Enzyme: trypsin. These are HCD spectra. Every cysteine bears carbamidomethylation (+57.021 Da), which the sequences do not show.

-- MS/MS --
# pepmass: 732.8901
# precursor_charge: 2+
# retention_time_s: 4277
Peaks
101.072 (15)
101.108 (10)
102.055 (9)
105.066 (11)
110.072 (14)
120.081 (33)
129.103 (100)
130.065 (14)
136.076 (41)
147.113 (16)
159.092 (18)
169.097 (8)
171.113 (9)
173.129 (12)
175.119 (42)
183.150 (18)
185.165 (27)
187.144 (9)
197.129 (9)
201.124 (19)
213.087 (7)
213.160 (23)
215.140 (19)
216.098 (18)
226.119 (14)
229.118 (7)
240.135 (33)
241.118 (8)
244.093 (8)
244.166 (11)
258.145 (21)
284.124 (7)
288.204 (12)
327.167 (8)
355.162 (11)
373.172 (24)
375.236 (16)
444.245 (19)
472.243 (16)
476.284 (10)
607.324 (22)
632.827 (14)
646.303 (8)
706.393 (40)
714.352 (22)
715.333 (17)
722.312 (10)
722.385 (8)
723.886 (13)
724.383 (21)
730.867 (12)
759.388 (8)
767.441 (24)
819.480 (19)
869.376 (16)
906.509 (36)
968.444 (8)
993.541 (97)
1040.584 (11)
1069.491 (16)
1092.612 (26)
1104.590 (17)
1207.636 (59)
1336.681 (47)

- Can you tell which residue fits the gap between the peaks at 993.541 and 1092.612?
  The separation is 99.071, consistent with valine (V) at residue mass 99.068.

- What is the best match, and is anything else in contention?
    KEDVSSIVMSTLR (prob. 99%)

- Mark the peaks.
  {"y1 +R": 175.119, "y2 +L": 288.204, "y4 +ST": 476.284, "y5 +M": 607.324, "y6 +V": 706.393, "y7 +I": 819.480, "y8 +S": 906.509, "y9 +S": 993.541, "y10 +V": 1092.612, "y11 +D": 1207.636, "y12 +E": 1336.681, "b2 +KE": 258.145, "b3 +D": 373.172, "b4 +V": 472.243, "b6 +SS": 646.303, "b7 +I": 759.388, "b2-H2O": 240.135, "b2-NH3": 241.118, "b3-H2O": 355.162, "a1": 101.108, "a4": 444.245, "p-H2O²⁺": 723.886, "p-NH3²⁺": 724.383, "internal SI-CO": 173.129, "internal IV-CO": 185.165, "internal TL-CO": 187.144, "internal TL-H2O": 197.129, "internal SI": 201.124, "internal IV": 213.160, "internal TL": 215.140, "imm. E": 102.055}

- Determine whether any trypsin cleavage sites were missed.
  Yes: after K1 (1 in all).

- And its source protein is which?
  Nesprin-1 (SYNE1, Q8NF91), residues 7093 to 7105.

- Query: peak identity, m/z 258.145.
  The peak at m/z 258.145 comes from b2, that is, the first 2 residues (KE), charge 1+.